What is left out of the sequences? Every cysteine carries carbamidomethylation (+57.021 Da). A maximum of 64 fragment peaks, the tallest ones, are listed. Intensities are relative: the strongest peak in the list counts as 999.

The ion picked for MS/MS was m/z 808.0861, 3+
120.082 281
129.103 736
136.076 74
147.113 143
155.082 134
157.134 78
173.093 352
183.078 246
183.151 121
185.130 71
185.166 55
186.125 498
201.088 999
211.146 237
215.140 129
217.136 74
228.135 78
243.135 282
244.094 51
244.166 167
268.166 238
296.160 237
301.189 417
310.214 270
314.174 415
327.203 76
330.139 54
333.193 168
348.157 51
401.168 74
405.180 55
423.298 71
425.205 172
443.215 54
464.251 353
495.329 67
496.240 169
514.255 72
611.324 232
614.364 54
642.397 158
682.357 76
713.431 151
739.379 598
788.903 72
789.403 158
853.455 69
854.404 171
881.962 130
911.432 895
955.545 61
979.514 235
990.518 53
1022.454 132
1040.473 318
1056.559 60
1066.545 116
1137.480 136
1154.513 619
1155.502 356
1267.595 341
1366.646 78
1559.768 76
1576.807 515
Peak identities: y1 147.113 | y2 244.166 | y3 301.189 | y4 464.251 | y5 611.324 | y6 682.357 | y7 739.379 | y8 854.404 | y9 911.432 | y10 1040.473 | y11 1154.513 | y12 1267.595 | y13 1366.646 | y15 1576.807 | y15++ 788.903 | y19++ 990.518 | b2 201.088 | b3 314.174 | b4 443.215 | b5 514.255 | b10 1056.559 | y1-H2O 129.103 | y10-H2O 1022.454 | y11-NH3 1137.480 | y15-NH3 1559.768 | b2-H2O 183.078 | b3-H2O 296.160 | b4-H2O 425.205 | b5-H2O 496.240 | a2 173.093 | internal GP 155.082 | internal AI-CO 157.134 | internal PL-CO 183.151 | internal AI 185.130 | internal GK 186.125 | internal PL 211.146 | internal IE-CO 215.140 | internal LN 228.135 | internal IE 243.135 | internal NE 244.094 | internal PLV 310.214 | internal VLN 327.203 | internal FGK 333.193 | internal EAF 348.157 | internal EAFG 405.180 | internal PLVL 423.298 | imm F 120.082 | imm Y 136.076
Candidates: {"EAIEAFGKPLVLNEGDGAFYGPK": 0.99}
Mods: none | Intensity explained: 85% | Observed mass: 2421.236 Da

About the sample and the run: The material is from Arabidopsis thaliana. The sample: strain: Col-0; genotype: wild type; material: seedlings (cotyledons); treatment: lincomycin; time: 6 days after sowing; extract: soluble protein fraction. Digested with trypsin. Instrument = Q Exactive.